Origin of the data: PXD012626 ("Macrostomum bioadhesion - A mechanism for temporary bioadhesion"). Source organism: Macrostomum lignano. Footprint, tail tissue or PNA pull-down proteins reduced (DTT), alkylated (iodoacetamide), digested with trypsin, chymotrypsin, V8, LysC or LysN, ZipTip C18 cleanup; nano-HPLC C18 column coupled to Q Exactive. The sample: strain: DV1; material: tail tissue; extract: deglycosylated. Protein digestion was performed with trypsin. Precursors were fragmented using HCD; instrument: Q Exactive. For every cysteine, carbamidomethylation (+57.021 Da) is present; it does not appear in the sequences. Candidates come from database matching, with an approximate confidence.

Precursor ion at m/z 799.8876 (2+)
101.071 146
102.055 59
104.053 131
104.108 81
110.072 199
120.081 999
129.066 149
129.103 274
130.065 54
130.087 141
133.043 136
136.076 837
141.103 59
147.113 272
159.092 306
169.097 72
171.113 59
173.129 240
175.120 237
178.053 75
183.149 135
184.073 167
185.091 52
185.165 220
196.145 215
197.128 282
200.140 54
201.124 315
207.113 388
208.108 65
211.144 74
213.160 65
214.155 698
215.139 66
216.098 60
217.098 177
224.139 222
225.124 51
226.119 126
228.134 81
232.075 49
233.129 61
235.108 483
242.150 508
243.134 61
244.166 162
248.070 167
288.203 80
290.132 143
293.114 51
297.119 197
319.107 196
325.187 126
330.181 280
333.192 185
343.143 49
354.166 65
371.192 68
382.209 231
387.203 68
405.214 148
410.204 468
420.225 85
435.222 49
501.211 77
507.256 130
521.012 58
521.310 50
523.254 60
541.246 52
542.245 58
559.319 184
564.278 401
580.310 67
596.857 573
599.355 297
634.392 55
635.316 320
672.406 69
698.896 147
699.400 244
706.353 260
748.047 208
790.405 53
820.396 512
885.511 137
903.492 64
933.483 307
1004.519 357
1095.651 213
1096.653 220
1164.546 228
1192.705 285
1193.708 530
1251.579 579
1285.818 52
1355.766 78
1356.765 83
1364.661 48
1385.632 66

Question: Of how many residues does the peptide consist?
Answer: Number of residues: 15.

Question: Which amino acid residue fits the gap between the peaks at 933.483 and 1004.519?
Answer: Delta = 71.036; match: alanine (A) (residue mass 71.037).

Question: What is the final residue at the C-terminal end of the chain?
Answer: Lysine, written K.

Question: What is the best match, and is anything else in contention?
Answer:
  FSISCALNAAGSSWK (99%)

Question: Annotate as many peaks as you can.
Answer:
y1	147.113
y2	333.192
y3	420.225
y4	507.256
y5	564.278
y6	635.316
y7	706.353
y8	820.396
y9	933.483
y10	1004.519
y11	1164.546
y12	1251.579
y13	1364.661
b2	235.108
b4	435.222
y1-H2O	129.103
y1-NH3	130.087
b2-H2O	217.098
b3-H2O	330.181
a2	207.113
AGS internal	216.098
SCA internal	319.107
imm F	120.081
imm C(cam)	133.043
imm W	159.092

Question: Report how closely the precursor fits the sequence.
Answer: With a calculated m/z of 799.8852, the error comes to +3.0 ppm.